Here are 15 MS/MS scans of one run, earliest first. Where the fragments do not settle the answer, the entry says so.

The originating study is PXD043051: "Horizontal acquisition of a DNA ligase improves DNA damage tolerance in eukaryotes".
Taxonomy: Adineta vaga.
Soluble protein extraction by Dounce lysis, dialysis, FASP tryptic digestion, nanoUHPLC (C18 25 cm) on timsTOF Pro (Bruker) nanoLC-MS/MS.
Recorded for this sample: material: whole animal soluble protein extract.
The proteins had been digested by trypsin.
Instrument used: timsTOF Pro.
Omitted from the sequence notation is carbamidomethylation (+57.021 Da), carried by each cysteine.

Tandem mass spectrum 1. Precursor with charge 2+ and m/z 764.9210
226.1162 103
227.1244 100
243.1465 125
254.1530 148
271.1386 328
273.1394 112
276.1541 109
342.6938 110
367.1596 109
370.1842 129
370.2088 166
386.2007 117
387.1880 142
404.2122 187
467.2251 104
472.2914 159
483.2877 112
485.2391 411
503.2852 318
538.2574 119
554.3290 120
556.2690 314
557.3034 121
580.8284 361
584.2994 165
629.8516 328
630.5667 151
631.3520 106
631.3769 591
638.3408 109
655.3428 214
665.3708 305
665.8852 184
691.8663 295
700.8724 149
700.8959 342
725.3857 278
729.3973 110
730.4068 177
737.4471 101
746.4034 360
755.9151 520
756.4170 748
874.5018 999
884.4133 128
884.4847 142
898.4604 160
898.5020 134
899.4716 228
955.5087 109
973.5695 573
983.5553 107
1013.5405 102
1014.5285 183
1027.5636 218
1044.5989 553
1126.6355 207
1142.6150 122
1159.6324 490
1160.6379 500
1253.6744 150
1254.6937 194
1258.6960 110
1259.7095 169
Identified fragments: y(2) +EK = 276.1541 | y(3) +Q = 404.2122 | y(4) +V = 503.2852 | y(5) +K = 631.3769 | y(6) +D = 746.4034 | y(7) +K = 874.5018 | y(8) +V = 973.5695 | y(9) +A = 1044.5989 | y(10) +D = 1159.6324 | y(11) +V = 1258.6960 | y(11)++ = 629.8516 | y(12)++ +A = 665.3708 | y(13)++ +A = 700.8959 | y(14)++ +G = 729.3973 | b(4) = 271.1386 | b(5) +V = 370.2088 | b(6) +D = 485.2391 | b(7) +A = 556.2690 | b(8) +V = 655.3428 | b(10) +KD = 898.4604 | b(13) +KVQ = 1253.6744 | b(14)++ +E = 691.8663 | y(3)-H2O = 386.2007 | y(3)-NH3 = 387.1880 | y(9)-NH3 = 1027.5636 | y(10)-NH3 = 1142.6150 | b(6)-H2O = 467.2251 | b(7)-H2O = 538.2574 | a(4) = 243.1465 | prec-H2O++ = 755.9151 | prec-NH3++ = 756.4170 | y(10) iso1 = 1160.6379 | y(11) iso1 = 1259.7095
Peptide: AGAAVDAVKDKVQEK (99%)
Monoisotopic mass: 1527.8257 Da; Order taken from the database: none

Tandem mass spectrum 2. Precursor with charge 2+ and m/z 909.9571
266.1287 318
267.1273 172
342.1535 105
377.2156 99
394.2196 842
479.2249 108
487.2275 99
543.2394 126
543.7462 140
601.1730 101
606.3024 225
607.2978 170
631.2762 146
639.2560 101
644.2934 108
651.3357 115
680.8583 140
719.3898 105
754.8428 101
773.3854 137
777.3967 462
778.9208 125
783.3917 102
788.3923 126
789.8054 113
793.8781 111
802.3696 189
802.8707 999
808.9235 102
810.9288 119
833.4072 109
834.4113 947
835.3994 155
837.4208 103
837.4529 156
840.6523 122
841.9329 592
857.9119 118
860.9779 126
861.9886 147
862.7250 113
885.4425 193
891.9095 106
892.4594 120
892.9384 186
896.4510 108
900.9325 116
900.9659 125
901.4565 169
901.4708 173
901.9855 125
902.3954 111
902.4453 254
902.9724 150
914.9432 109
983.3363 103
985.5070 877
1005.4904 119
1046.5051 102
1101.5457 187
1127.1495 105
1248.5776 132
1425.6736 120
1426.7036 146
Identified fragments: y(8) = 985.5070 | y(12) = 1425.6736 | y(13)++ +K = 777.3967 | b(2) +HQ = 266.1287 | b(3) +K = 394.2196 | b(5) +PD = 606.3024 | b(6) +L = 719.3898 | b(7) +D = 834.4113 | prec-H2O++ = 900.9659 | prec-NH3++ = 901.4565 | int(PDLDPI) = 651.3357 | prec-H2O++ iso1 = 901.4708
Peptide: HQKPDLDPIQSEQQR (90%)
Monoisotopic mass: 1817.9020 Da; Order taken from the database: H1-Q2, P4-D5, P8-R15

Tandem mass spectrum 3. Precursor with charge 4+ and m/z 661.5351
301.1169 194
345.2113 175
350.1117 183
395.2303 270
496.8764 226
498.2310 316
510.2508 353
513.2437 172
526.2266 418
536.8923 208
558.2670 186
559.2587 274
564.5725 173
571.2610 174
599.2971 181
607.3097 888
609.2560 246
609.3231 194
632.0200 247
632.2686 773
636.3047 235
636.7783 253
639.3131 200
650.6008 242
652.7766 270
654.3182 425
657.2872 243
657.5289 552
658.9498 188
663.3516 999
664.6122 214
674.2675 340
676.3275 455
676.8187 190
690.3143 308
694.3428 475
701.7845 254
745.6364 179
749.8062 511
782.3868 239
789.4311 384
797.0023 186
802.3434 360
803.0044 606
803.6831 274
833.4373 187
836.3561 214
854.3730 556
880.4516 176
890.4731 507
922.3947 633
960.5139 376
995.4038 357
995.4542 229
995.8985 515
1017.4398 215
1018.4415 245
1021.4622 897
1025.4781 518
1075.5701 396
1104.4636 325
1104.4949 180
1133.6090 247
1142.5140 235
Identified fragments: y(3) +TFK = 395.2303 | y(4) +D = 510.2508 | y(5) +P = 607.3097 | y(6) +S = 694.3428 | y(7) +C = 854.3730 | y(8) +Y = 1017.4398 | y(9) +S = 1104.4636 | y(12)++ +PHC = 749.8062 | y(16)++ = 995.4038 | y(20)+++ = 802.3434 | b(5) = 526.2266 | b(6) +K = 654.3182 | b(12)++ = 690.3143 | b(16)+++ = 650.6008 | y(6)-H2O = 676.3275 | y(7)-H2O = 836.3561 | b(6)-H2O = 636.3047 | a(5) = 498.2310 | y(16)++ iso1 = 995.8985 | y(8) iso1 = 1018.4415
Peptide: THTGEKPYACPHCSYCSPDTFK (99%)
Monoisotopic mass: 2642.0988 Da; Order taken from the database: T1-H2, T3-E5, P7-C10, P11-H12, T20-K22

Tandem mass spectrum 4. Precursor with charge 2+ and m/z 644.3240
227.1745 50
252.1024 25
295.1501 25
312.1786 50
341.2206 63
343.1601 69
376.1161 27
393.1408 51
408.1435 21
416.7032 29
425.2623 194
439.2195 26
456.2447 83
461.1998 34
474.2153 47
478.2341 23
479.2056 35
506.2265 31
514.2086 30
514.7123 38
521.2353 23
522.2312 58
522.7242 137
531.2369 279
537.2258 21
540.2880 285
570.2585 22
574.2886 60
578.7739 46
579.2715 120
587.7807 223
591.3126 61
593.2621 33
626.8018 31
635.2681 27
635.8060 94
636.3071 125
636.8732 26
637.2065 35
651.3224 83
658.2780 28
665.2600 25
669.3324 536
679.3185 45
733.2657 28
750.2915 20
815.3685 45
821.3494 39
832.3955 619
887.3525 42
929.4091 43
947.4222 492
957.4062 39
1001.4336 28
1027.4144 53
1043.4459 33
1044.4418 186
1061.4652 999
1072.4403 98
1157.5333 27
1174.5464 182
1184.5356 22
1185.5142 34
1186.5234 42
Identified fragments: y(2) +HR = 312.1786 | y(3) +L = 425.2623 | y(4) +D = 540.2880 | y(5) +E = 669.3324 | y(6) +Y = 832.3955 | y(6)++ = 416.7032 | y(7) +D = 947.4222 | y(7)++ = 474.2153 | y(8) +N = 1061.4652 | y(8)++ = 531.2369 | y(9) +L = 1174.5464 | y(9)++ = 587.7807 | b(2) +LL = 227.1745 | b(3) +N = 341.2206 | b(4) +D = 456.2447 | y(2)-NH3 = 295.1501 | y(5)-H2O = 651.3224 | y(6)-NH3 = 815.3685 | y(7)-H2O = 929.4091 | y(8)-H2O = 1043.4459 | y(8)-NH3 = 1044.4418 | y(8)-H2O++ = 522.2312 | y(8)-NH3++ = 522.7242 | y(9)-NH3 = 1157.5333 | y(9)-H2O++ = 578.7739 | y(9)-NH3++ = 579.2715 | b(4)-NH3 = 439.2195 | prec-NH3++ = 635.8060 | int(LND) = 343.1601 | int(NDY) = 393.1408 | int(DYE) = 408.1435 | int(LNDY) = 506.2265 | prec-NH3++ iso1 = 636.3071
Peptide: LLNDYEDLHR (99%)
Monoisotopic mass: 1286.6255 Da; Order taken from the database: H9-R10

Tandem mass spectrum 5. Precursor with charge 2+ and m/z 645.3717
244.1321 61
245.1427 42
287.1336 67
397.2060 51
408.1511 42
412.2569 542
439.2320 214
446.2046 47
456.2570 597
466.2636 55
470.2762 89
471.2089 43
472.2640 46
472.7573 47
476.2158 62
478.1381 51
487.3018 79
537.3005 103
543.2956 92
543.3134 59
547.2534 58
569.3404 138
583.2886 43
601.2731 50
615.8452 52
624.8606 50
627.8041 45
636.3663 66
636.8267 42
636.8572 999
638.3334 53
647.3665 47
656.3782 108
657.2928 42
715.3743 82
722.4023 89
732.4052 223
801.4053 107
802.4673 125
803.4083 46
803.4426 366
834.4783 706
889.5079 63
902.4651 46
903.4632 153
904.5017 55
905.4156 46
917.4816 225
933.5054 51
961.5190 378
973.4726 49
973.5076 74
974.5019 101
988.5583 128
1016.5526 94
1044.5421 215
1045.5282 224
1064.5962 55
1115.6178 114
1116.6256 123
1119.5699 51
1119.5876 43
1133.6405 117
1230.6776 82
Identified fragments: y(4) = 487.3018 | y(7) +LYA = 834.4783 | y(10) +ALD = 1133.6405 | b(4) = 456.2570 | b(5) +L = 569.3404 | b(6) +Y = 732.4052 | b(7) +A = 803.4426 | b(8) +N = 917.4816 | b(9) +V = 1016.5526 | b(10) +V = 1115.6178 | y(4)-NH3 = 470.2762 | b(4)-NH3 = 439.2320 | b(6)-NH3 = 715.3743 | a(9) = 988.5583 | prec-H2O++ = 636.3663 | prec-NH3++ = 636.8572 | b(10) iso1 = 1116.6256
Peptide: RALDLYANVVR (99%)
Monoisotopic mass: 1288.7252 Da; Order taken from the database: A2-D4

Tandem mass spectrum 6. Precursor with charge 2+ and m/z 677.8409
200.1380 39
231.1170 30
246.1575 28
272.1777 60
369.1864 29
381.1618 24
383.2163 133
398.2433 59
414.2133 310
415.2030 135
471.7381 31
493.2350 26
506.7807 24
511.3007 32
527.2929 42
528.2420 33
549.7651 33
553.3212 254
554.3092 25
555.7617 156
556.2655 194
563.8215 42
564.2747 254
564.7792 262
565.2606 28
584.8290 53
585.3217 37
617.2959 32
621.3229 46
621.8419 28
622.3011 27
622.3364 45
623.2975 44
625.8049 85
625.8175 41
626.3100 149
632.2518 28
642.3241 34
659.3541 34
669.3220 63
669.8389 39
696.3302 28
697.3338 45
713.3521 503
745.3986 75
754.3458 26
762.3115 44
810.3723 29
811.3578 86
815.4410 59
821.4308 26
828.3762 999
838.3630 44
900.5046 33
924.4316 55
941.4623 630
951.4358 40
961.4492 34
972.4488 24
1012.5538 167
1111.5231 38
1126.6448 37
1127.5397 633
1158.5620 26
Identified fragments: y(2) +AR = 246.1575 | y(3) +H = 383.2163 | y(5) +GI = 553.3212 | y(6) +C = 713.3521 | y(7) +D = 828.3762 | y(8) +I = 941.4623 | y(9) +W = 1127.5397 | y(9)++ = 564.2747 | b(3) +NIW = 414.2133 | b(4) +I = 527.2929 | b(5) +D = 642.3241 | y(6)-NH3 = 696.3302 | y(7)-H2O = 810.3723 | y(7)-NH3 = 811.3578 | y(8)-NH3 = 924.4316 | y(9)-NH3++ = 555.7617 | a(2) = 200.1380 | prec-NH3++ = 669.3220 | y(9)-NH3++ iso1 = 556.2655 | y(9)++ iso1 = 564.7792
Peptide: NIWIDCGIHAR (99%)
Monoisotopic mass: 1353.6612 Da; Order taken from the database: N1-I2, G7-I8, A10-R11

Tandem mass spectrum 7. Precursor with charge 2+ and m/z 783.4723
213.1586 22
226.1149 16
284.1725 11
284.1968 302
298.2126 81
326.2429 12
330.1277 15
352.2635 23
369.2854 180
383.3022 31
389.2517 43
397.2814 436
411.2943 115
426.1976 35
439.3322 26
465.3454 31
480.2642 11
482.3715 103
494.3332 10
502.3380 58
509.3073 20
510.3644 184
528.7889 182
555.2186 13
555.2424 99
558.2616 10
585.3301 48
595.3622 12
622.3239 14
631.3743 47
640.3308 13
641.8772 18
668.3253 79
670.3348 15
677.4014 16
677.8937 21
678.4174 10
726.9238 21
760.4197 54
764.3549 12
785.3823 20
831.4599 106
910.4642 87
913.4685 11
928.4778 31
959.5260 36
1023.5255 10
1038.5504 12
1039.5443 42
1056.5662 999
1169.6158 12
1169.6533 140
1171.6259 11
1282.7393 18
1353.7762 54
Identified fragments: y(3) +NKK = 389.2517 | y(4) +I = 502.3380 | y(5) +E = 631.3743 | y(6) +E = 760.4197 | y(7) +A = 831.4599 | y(8) +Q = 959.5260 | y(8)++ = 480.2642 | y(9) +P = 1056.5662 | y(9)++ = 528.7889 | y(10) +I = 1169.6533 | y(10)++ = 585.3301 | y(11) +L = 1282.7393 | y(11)++ = 641.8772 | y(12) +A = 1353.7762 | y(12)++ = 677.4014 | y(13)++ +V = 726.9238 | b(2) +LV = 213.1586 | b(3) +A = 284.1968 | b(4) +L = 397.2814 | b(5) +I = 510.3644 | y(9)-H2O = 1038.5504 | y(9)-NH3 = 1039.5443 | a(4) = 369.2854 | a(5) = 482.3715 | int(ALI) = 298.2126 | int(AEE) = 330.1277 | int(PQAE) = 426.1976 | int(PQAEE) = 555.2424 | int(PQAEEI) = 668.3253
Peptide: LVALIPQAEEINKK (99%)
Monoisotopic mass: 1564.9188 Da; Order taken from the database: N12-K14

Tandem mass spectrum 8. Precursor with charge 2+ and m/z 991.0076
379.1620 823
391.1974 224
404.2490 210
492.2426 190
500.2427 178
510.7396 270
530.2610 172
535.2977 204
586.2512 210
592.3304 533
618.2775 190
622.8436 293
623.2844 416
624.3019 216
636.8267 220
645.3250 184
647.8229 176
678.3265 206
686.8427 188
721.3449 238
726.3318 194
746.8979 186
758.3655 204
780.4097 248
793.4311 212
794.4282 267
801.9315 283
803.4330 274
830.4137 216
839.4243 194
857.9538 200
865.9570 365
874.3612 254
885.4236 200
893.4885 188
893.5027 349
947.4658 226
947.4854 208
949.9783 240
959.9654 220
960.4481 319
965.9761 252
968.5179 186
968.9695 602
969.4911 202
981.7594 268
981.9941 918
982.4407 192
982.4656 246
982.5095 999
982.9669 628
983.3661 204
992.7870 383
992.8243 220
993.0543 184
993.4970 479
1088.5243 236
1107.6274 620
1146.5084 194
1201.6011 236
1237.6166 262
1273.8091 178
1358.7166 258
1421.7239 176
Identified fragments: y(4) = 404.2490 | y(6) +ST = 592.3304 | y(8) +ST = 780.4097 | y(9) +L = 893.4885 | y(11) +TI = 1107.6274 | y(12)++ +H = 622.8436 | y(13) +N = 1358.7166 | y(15)++ +LM = 801.9315 | y(16)++ +Q = 865.9570 | y(17)++ +Y = 947.4854 | b(3) +SYQ = 379.1620 | b(4) +L = 492.2426 | b(5) +M = 623.2844 | b(9) = 1088.5243 | b(10) +L = 1201.6011 | y(15)-NH3++ = 793.4311 | b(12)-NH3++ = 686.8427 | b(15)-NH3++ = 830.4137 | prec-H2O++ = 981.9941 | prec-NH3++ = 982.5095
Peptide: SYQLMNHTILSTSTVASK (80%) / SYQIMNHTILSTSTVASK (15%)
Mass alone cannot separate the I and L versions.

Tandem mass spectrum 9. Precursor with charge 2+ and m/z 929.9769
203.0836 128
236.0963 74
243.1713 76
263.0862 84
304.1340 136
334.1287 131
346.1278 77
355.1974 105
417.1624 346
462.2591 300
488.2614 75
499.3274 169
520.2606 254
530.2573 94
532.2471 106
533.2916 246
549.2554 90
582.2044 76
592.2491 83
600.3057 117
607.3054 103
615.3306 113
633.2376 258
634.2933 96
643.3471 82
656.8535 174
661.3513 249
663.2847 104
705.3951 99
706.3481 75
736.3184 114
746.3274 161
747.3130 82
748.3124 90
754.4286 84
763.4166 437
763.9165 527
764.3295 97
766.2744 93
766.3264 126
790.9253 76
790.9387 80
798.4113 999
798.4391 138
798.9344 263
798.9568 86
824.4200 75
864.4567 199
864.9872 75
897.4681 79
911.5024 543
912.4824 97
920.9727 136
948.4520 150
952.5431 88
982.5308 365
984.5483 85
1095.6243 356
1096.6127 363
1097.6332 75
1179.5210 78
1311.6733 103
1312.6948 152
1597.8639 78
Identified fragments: y(4) = 462.2591 | y(5) +A = 533.2916 | y(6) +Q = 661.3513 | y(7) +H = 798.4113 | y(8) +I = 911.5024 | y(9) +A = 982.5308 | y(10) +L = 1095.6243 | y(12) +SE = 1311.6733 | y(14)++ +TL = 763.4166 | y(15)++ +A = 798.9344 | y(16)++ +M = 864.4567 | b(2) +MM = 263.0862 | b(3) +A = 334.1287 | b(7) = 764.3295 | b(9) +LA = 948.4520 | y(2)-NH3 = 243.1713 | y(6)-H2O = 643.3471 | b(4)-H2O = 417.1624 | b(7)-H2O = 746.3274 | prec-H2O++ = 920.9727 | int(MA) = 203.0836 | int(MAT) = 304.1340 | y(14)++ iso1 = 763.9165
Peptide: MMATLSELAIHQADSLK (99%)
Monoisotopic mass: 1857.9329 Da; Order taken from the database: T4-L5, S6-E7, D14-K17

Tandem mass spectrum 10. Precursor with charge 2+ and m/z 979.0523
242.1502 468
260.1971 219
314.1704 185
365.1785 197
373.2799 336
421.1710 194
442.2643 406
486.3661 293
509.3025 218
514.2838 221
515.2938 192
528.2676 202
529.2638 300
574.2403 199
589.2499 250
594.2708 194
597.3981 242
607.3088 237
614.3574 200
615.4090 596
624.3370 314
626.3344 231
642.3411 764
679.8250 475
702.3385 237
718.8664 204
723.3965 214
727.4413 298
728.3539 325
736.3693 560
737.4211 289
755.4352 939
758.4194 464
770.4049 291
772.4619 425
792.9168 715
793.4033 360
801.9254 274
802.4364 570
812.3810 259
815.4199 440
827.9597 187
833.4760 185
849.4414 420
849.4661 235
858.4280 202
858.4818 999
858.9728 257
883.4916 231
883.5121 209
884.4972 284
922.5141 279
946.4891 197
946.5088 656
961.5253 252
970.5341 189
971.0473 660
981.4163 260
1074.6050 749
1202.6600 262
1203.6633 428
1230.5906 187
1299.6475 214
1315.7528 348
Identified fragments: y(2) +IK = 260.1971 | y(3) +L = 373.2799 | y(4) +I = 486.3661 | y(5) +E = 615.4090 | y(8) +DTD = 946.5088 | y(9) +K = 1074.6050 | y(10) +Q = 1202.6600 | y(11) +L = 1315.7528 | y(13)++ +AE = 758.4194 | y(14)++ +S = 801.9254 | y(15)++ +L = 858.4818 | y(16)++ +Q = 922.5141 | b(2) +IQ = 242.1502 | b(4) +LS = 442.2643 | b(6) +AE = 642.3411 | b(7) +L = 755.4352 | b(8) +Q = 883.4916 | b(13)++ = 736.3693 | b(14)++ +I = 792.9168 | b(15)++ +L = 849.4414 | y(5)-H2O = 597.3981 | y(15)-H2O++ = 849.4661 | b(6)-H2O = 624.3370 | b(7)-H2O = 737.4211 | a(7) = 727.4413 | prec-NH3++ = 970.5341 | int(AEL) = 314.1704
Peptide: IQLSAELQKDTDEILIK (99%)
Monoisotopic mass: 1956.0779 Da; Order taken from the database: A5-E6, D10-D12, I16-K17

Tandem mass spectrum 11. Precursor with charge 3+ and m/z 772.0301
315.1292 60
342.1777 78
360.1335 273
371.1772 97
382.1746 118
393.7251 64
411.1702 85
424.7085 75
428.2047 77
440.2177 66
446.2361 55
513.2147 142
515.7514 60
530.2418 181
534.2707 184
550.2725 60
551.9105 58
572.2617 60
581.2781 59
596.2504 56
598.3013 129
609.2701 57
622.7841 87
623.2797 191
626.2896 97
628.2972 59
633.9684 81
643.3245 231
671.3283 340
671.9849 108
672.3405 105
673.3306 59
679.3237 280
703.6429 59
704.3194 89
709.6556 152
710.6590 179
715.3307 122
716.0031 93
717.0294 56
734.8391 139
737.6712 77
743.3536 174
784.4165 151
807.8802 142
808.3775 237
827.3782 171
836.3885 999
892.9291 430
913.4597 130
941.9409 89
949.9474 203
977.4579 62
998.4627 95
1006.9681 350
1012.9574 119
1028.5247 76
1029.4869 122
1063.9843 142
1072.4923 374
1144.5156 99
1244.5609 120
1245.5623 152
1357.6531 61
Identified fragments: y(4) = 534.2707 | y(5) +H = 671.3283 | y(6) +L = 784.4165 | y(7) +E = 913.4597 | y(9)++ +DD = 572.2617 | y(10) +T = 1244.5609 | y(10)++ = 622.7841 | y(11) +L = 1357.6531 | y(11)++ = 679.3237 | y(12)++ +Q = 743.3536 | y(13)++ +E = 807.8802 | y(14)++ +G = 836.3885 | y(15)++ +L = 892.9291 | y(16)++ +N = 949.9474 | y(17)++ +N = 1006.9681 | y(18)++ +M = 1072.4923 | y(18)+++ = 715.3307 | b(5) = 530.2418 | b(6) +L = 643.3245 | y(12)-NH3++ = 734.8391 | y(14)-H2O++ = 827.3782 | y(17)-NH3++ = 998.4627 | y(18)-NH3++ = 1063.9843 | b(5)-NH3 = 513.2147 | b(6)-NH3 = 626.2896 | int(GEQ) = 315.1292 | int(NNL) = 342.1777 | int(MNN) = 360.1335 | y(13)++ iso1 = 808.3775 | y(10) iso1 = 1245.5623
Peptide: AVMNNLGEQLTDDELHDMIR (99%)
Monoisotopic mass: 2313.0729 Da; Order taken from the database: A1-V2, D17-R20

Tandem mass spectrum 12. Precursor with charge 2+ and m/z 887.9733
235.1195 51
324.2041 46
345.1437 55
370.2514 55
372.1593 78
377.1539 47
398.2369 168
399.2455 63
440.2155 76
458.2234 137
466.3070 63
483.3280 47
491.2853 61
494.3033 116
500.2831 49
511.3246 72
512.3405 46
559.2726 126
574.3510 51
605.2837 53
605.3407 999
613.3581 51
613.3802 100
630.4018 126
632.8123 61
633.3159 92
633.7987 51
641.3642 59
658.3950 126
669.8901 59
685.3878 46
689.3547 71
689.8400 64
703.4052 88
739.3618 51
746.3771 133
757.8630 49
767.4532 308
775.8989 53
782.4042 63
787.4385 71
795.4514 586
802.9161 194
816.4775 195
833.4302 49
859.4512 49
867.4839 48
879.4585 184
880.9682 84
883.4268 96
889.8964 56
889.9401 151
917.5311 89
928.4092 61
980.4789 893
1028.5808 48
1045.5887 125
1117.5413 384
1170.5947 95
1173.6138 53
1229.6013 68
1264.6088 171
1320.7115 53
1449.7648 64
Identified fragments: y(5) = 605.3407 | y(7) +YD = 883.4268 | y(8) +P = 980.4789 | y(9) +H = 1117.5413 | y(9)++ = 559.2726 | y(10) +F = 1264.6088 | y(10)++ = 632.8123 | y(11)++ +I = 689.3547 | y(12)++ +N = 746.3771 | y(13)++ +L = 802.9161 | y(14)++ +L = 859.4512 | b(4) = 398.2369 | b(5) +I = 511.3246 | b(6) +F = 658.3950 | b(7) +H = 795.4514 | b(10) +PYD = 1170.5947 | b(5)-NH3 = 494.3033 | b(6)-NH3 = 641.3642 | a(5) = 483.3280 | a(6) = 630.4018 | a(7) = 767.4532 | prec-NH3++ = 879.4585 | int(HP) = 235.1195 | y(10)++ iso1 = 633.3159
Peptide: GLLNIFHPYDPVAYR (99%)
Monoisotopic mass: 1773.9202 Da; Order taken from the database: Y9-D10, P11-R15

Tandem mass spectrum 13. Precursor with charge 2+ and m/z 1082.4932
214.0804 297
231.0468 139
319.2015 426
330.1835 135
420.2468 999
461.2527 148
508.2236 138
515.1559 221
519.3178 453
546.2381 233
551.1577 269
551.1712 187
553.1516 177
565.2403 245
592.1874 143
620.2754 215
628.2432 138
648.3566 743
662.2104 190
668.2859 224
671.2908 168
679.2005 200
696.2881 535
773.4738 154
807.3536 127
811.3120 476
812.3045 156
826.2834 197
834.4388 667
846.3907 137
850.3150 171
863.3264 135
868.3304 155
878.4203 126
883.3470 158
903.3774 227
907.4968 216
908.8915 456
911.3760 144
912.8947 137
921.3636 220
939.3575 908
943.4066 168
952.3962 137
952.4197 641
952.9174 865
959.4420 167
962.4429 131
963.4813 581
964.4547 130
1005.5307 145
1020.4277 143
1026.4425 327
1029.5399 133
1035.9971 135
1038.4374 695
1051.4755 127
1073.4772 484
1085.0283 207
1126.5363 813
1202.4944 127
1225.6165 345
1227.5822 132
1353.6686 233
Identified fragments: y(10) = 1225.6165 | y(12) +GA = 1353.6686 | y(16)++ = 908.8915 | y(17)++ +S = 952.4197 | b(4) = 508.2236 | b(5) +G = 565.2403 | b(6) +M = 696.2881 | b(7) +D = 811.3120 | b(8) +G = 868.3304 | b(9) +A = 939.3575 | y(17)-H2O++ = 943.4066 | b(3)-H2O = 330.1835 | b(8)-H2O = 850.3150 | b(9)-H2O = 921.3636 | a(6) = 668.2859 | a(9) = 911.3760 | prec-H2O++ = 1073.4772 | y(17)++ iso1 = 952.9174
Peptide: LFSCGMDGAIYEWEVATSK (90%)
Monoisotopic mass: 2162.9653 Da; Order taken from the database: L1-F2, I10-K19

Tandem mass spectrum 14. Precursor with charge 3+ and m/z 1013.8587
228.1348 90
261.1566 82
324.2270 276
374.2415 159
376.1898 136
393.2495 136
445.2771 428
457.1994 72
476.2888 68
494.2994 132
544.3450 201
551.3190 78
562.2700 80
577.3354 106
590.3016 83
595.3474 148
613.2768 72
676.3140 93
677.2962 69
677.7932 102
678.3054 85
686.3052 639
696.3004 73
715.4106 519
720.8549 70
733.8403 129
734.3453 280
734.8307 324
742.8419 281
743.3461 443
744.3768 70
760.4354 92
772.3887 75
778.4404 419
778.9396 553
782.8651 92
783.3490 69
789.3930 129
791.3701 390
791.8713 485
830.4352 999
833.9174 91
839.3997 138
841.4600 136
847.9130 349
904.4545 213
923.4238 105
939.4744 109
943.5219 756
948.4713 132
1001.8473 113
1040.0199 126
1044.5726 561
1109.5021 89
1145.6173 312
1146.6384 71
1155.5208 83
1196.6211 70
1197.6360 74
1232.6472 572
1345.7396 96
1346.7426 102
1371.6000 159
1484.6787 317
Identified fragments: y(2) +NK = 261.1566 | y(3) +L = 374.2415 | y(4) +A = 445.2771 | y(5) +V = 544.3450 | y(7) +GN = 715.4106 | y(8) +D = 830.4352 | y(9) +L = 943.5219 | y(10) +T = 1044.5726 | y(11) +T = 1145.6173 | y(12) +S = 1232.6472 | y(13) +L = 1345.7396 | y(15)++ +PL = 778.4404 | b(3) +FDI = 376.1898 | b(4) +W = 562.2700 | b(5) +N = 676.3140 | b(6) +L = 789.3930 | b(9) +NHD = 1155.5208 | b(11) +SE = 1371.6000 | b(11)++ = 686.3052 | b(12) +L = 1484.6787 | b(12)++ = 742.8419 | b(13)++ +P = 791.3701 | b(14)++ +L = 847.9130 | b(15)++ +L = 904.4545 | b(11)-H2O++ = 677.2962 | b(11)-NH3++ = 677.7932 | b(12)-H2O++ = 733.8403 | b(13)-NH3++ = 782.8651 | b(14)-NH3++ = 839.3997 | b(18)-H2O++ = 1040.0199 | int(NL) = 228.1348 | int(LPL) = 324.2270 | b(12)++ iso1 = 743.3461 | y(15)++ iso1 = 778.9396 | b(13)++ iso1 = 791.8713 | y(13) iso1 = 1346.7426
Peptide: FDIWNLNHDSELPLLSTTLDGNVALNK (99%)
Monoisotopic mass: 3038.5349 Da; Order taken from the database: F1-I3, N7-D9, S10-E11, G21-N22, N26-K27

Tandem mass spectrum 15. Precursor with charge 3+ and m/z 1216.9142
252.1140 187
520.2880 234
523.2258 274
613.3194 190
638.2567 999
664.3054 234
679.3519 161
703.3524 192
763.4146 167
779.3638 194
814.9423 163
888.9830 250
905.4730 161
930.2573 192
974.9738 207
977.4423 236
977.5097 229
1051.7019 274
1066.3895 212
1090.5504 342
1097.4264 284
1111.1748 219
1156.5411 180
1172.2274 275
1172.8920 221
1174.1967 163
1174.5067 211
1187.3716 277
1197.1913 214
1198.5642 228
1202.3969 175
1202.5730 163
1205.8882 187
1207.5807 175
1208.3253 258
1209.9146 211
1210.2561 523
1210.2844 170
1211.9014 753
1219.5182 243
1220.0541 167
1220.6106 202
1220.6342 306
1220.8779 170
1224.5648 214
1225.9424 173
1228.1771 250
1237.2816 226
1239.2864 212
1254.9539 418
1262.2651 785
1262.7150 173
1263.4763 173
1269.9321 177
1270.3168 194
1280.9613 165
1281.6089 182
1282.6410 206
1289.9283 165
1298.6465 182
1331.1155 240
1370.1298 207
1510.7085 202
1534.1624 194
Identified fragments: y(4) = 520.2880 | y(6) +KD = 763.4146 | y(8) +VD = 977.5097 | y(10)++ +TF = 613.3194 | b(2) +HN = 252.1140 | b(5) +AEA = 523.2258 | b(6) +D = 638.2567 | b(10) = 1097.4264 | b(17)++ = 977.4423
Peptide: HNAEADACDLLMEIEQLDLIETFVDKDTFPR (90%)
Monoisotopic mass: 3647.7124 Da; Order taken from the database: H1-N2, A3-A5, A7-L10, L11-L17, D18-E21, T22-F23, V24-D25, K26-D27, T28-R31